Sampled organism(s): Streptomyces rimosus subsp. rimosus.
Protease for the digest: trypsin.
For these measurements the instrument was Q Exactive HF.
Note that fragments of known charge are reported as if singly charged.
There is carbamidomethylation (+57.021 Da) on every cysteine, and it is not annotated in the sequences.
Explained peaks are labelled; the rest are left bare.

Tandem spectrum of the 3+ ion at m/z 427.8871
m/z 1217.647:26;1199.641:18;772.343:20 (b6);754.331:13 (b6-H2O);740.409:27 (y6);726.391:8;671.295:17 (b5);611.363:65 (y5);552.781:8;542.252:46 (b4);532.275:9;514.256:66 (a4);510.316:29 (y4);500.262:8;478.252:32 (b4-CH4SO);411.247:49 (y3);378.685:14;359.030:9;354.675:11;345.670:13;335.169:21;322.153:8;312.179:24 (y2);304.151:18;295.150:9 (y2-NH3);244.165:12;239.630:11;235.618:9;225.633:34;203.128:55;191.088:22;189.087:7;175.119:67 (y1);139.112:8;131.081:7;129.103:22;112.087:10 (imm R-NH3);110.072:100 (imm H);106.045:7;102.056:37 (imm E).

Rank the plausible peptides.
1) RM(ox)THETVVHR, 0.99

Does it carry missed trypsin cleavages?
The missed-cleavage count is 1, with no cut after R1.

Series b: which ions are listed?
b4, b5 and b6.